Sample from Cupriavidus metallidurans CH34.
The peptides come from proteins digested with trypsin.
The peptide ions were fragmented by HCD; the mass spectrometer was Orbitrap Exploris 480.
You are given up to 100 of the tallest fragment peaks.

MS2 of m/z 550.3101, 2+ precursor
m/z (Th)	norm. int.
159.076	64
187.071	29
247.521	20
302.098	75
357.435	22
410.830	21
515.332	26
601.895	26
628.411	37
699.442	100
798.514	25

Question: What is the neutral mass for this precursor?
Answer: Take the m/z, subtract 1.00728, multiply what remains by 2, and you get 1098.606 Da.

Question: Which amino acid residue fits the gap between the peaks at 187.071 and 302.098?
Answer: The distance between the peaks is 115.027, which fits the residue mass of aspartate (D), 115.027.

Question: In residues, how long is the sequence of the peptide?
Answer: Length: 11 residues.

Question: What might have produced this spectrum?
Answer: DADVALLVGAR [firm, 99%]

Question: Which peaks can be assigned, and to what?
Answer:
| m/z | ion |
|---|---|
| 515.332 | y5+ |
| 628.411 | y6+ |
| 699.442 | y7+ |
| 798.514 | y8+ |
| 187.071 | b2+ |
| 302.098 | b3+ |
| 159.076 | a2+ |

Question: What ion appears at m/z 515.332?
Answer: The peak at m/z 515.332 is y5+: the last 5 residues (LVGAR), charge 1+.

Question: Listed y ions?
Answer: y5, y6, y7 and y8.